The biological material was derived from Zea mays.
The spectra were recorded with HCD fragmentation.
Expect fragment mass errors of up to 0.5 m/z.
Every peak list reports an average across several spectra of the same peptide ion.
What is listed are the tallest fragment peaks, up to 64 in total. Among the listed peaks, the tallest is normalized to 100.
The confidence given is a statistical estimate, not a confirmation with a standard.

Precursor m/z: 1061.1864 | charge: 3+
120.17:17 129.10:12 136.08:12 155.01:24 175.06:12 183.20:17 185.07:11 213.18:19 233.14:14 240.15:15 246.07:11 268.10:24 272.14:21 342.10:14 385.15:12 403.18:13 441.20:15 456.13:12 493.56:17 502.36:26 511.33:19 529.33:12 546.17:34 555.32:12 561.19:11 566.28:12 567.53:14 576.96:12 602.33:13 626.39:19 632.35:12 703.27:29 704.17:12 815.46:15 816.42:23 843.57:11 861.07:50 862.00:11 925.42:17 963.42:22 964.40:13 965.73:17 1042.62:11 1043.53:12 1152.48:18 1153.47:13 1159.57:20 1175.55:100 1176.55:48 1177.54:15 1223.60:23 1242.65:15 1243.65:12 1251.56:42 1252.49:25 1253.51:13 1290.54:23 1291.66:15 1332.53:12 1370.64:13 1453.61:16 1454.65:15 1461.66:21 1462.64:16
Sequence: QLRPYM[+15.9949]ESMVPLPGIYDPDFIAANQGSR (probable, 85%); or QLRPYMESM[+15.9949]VPLPGIYDPDFIAANQGSR (outside chance, 10%)
The site of the modification is ambiguous.
Chemical formula: C141H217N37O43S2
Theoretical neutral mass: 3180.5372 Da
Bond coverage: 14 of 27
Protein's organism: Zea mays
Order not fixed by the main ion series: Q1-M6, E7-S8, P11-L12, P13-I15, P18-D19, N24-S27
Identified fragments for the first candidate:
120.17,imm(F)
136.08,imm(Y)
175.06,y1
403.18,b6^2
511.33,b8^2
561.19,y5
576.96,b9^2
626.39,b10^2
632.35,y6
703.27,y7
704.17,y7 M+1
816.42,y8
861.07,y16^2
963.42,y9
964.40,y9 M+1
1043.53,b18-H2O^2
1152.48,b9
1153.47,b9 M+1
1175.55,y11
1176.55,y11 M+1
1251.56,b10
1252.49,b10 M+1
1290.54,y12
1291.66,y12 M+1
1453.61,y13
1454.65,y13 M+1
1461.66,b12
1462.64,b12 M+1